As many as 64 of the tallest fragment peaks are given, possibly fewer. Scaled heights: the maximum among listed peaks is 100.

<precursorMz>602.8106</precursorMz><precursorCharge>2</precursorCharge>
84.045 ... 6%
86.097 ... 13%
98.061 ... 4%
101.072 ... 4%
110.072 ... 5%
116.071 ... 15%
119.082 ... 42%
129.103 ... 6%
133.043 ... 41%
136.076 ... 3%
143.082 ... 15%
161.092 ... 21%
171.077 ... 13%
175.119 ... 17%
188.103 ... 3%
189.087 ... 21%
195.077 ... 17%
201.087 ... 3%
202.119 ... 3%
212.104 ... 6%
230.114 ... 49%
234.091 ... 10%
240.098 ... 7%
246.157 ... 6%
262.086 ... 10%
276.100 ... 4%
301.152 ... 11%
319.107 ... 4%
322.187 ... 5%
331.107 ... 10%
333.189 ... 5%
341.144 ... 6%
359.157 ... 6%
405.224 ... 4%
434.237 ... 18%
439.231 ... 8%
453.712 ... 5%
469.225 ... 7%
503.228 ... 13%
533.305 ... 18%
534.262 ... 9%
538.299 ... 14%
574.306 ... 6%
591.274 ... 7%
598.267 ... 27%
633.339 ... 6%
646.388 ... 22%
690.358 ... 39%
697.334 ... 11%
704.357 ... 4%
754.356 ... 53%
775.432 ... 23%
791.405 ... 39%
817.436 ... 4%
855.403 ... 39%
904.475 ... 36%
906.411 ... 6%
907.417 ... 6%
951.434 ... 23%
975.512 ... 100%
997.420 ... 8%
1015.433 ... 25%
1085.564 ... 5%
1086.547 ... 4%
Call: TQAEELVTSAR
Reliability: high
Calculated monoisotopic mass: 1203.6095 Da
Share of listed intensity explained: 51%
Bond coverage: 9 of 10
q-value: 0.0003
Observed mass: 1203.607 Da
Interpreted peaks:
175.119 y1+
246.157 y2+
333.189 y3+
434.237 y4+
533.305 y5+
646.388 y6+
775.432 y7+
904.475 y8+
975.512 y9+
230.114 b2+
301.152 b3+
1085.564 y10-H2O+
1086.547 y10-NH3+
212.104 b2-H2O+
754.356 b7-NH3+
855.403 b8-NH3+
202.119 a2+
161.092 int TS-CO
171.077 int TS-H2O
189.087 int TS
201.087 int AE
84.045 E-H2O immonium
86.097 L/I immonium
101.072 Q immonium

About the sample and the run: Organism: Enterobacter cloacae. Experimental condition: strain: ATCC 23355; material: cell lysate; extract: streptavidin enrichment of click-labelled proteins. Protease used: trypsin. Instrument = Q Exactive Plus. Where isotope peaks gave a fragment's charge, it was converted to its singly charged m/z.